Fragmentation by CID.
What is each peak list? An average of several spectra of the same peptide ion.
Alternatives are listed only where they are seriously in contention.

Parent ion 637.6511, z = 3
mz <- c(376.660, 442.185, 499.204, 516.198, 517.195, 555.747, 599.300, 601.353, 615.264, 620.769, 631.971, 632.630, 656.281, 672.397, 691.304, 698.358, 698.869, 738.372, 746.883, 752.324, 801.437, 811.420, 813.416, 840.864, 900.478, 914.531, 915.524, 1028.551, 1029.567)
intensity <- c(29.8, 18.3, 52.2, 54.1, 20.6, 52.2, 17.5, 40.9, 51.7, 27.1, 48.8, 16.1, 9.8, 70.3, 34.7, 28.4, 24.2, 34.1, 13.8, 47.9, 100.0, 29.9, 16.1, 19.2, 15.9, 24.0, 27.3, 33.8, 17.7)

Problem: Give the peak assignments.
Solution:
* 601.353 = y5
* 672.397 = y6
* 801.437 = y7
* 1028.551 = y9
* 698.358 = y12(2+)
* 599.300 = y15(3+)
* 516.198 = b4
* 615.264 = b5
* 752.324 = b6
* 376.660 = b6(2+)
* 442.185 = b7(2+)
* 499.204 = b8(2+)
* 555.747 = b9(2+)
* 691.304 = b12(2+)
* 631.971 = parent-17(3+)
* 517.195 = b4 M+1
* 698.869 = y12(2+) M+1
* 1029.567 = y9 M+1

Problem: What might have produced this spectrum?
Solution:
#1 DREDVHMNIEAALIER, probability 99%